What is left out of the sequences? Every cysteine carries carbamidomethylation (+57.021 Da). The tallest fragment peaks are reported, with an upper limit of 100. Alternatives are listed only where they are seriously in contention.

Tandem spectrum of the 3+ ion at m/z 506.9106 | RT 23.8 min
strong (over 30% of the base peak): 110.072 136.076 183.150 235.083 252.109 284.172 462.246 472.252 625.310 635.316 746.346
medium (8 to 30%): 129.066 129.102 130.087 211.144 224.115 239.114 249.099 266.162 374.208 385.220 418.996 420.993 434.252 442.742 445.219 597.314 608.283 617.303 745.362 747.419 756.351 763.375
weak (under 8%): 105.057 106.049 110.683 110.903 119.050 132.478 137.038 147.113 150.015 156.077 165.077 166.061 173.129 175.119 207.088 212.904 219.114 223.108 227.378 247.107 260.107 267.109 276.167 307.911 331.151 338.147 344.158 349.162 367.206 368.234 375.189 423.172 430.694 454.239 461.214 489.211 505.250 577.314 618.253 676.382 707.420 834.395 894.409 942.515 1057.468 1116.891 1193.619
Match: NHPIYMQYSTHK
Conf.: 99%
Alternatives: none in contention
Modifications: none; Molecular formula: C68H99N19O19S; Mass error: +0.9 ppm; Bonds covered: 10 of 11; Neutral mass: 1517.710 Da
Fragment matches:
110.072,immonium H
129.102,y1-18
130.087,y1-17
136.076,immonium Y
147.113,y1
183.150,int PI-28
211.144,int PI
224.115,a2
235.083,b2-17
239.114,int TH
252.109,b2
260.107,int MQ
266.162,y2-18
284.172,y2
331.151,b3-18
349.162,b3
367.206,y3-18
374.208,int PIY
385.220,y3
423.172,int YMQ
434.252,a4
445.219,b4-17
454.239,y4-18
462.246,b4
472.252,y4
489.211,int YSTH
505.250,int PIYM
597.314,a5
608.283,b5-17
617.303,y5-18
625.310,b5
635.316,y5
745.362,y6-18
746.346,y6-17
756.351,b6
763.375,y6
894.409,y7

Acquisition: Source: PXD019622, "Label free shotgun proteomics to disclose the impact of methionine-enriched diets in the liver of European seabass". The material is from Dicentrarchus labrax. The sample was digested using trypsin. The instrument in this experiment was Q Exactive.